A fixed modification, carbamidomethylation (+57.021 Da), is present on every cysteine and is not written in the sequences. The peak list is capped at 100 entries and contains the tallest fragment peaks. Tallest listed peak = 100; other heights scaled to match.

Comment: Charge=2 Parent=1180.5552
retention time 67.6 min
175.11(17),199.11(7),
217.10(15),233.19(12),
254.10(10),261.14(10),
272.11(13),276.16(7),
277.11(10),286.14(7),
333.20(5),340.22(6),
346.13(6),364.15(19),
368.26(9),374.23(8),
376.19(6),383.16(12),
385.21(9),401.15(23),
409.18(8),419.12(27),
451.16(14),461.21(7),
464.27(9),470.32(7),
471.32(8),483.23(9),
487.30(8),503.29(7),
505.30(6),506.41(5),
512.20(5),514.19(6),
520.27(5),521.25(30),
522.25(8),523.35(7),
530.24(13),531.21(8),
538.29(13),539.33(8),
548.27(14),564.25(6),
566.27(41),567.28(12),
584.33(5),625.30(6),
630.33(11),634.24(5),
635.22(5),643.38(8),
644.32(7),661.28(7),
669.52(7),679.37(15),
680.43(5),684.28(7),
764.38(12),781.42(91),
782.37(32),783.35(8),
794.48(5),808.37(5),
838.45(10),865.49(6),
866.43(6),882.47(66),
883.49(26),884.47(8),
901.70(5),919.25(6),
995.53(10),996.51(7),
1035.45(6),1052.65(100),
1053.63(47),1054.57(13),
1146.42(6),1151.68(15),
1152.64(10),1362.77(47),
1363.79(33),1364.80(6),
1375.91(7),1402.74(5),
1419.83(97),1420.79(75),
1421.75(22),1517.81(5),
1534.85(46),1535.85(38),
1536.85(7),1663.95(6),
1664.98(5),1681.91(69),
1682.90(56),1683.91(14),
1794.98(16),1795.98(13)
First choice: DSSEFIFDGPNVGITPYGGMTR, probability 0.99
Elemental formula: C104H154N26O35S
Mass error: +7.1 ppm
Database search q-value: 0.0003
Source protein: Enoyl-CoA hydratase/isomerase domain-containing protein (Tb11.01.1910, Q383R4)
Protein's organism: Trypanosoma brucei
Precursor neutral mass: 2359.096 Da
What each peak is: 175.11 [a2 or y1], 272.11 [b3-H2O], 276.16 [y2], 401.15 [b4-H2O], 419.12 [b4], 464.27 [y4], 503.29 [y5-H2O], 521.25 [y5], 522.25 [y5 M+1], 538.29 [a5], 548.27 [b5-H2O], 566.27 [b5], 567.28 [b5 M+1], 661.28 [b6-H2O], 679.37 [b6], 680.43 [b6 M+1], 684.28 [y6], 764.38 [y7-NH3], 781.42 [y7], 782.37 [y7 M+1], 808.37 [b7-H2O], 865.49 [y8-NH3], 882.47 [y8], 883.49 [y8 M+1], 995.53 [y9], 996.51 [y9 M+1], 1052.65 [y10], 1053.63 [y10 M+1], 1151.68 [y11], 1152.64 [y11 M+1], 1362.77 [y13], 1363.79 [y13 M+1], 1402.74 [y14-NH3], 1419.83 [y14], 1420.79 [y14 M+1], 1517.81 [y15-NH3], 1534.85 [y15], 1535.85 [y15 M+1], 1663.95 [y16-H2O], 1664.98 [y16-H2O M+1], 1681.91 [y16], 1682.90 [y16 M+1], 1794.98 [y17], 1795.98 [y17 M+1]

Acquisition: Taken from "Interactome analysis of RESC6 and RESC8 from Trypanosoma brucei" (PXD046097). The specimen is from Trypanosoma brucei. Conditions of this sample: strain: procyclic form 29-13; material: mitochondrial extract; extract: streptavidin pulldown of biotinylated proteins; genotype: RESC6-TurboID, RESC14 RNAi. Cleavage enzyme: trypsin. The measurements used Orbitrap Fusion Lumos as the mass spectrometer and HCD for fragmentation. Fragment m/z values are accurate only to about 0.5.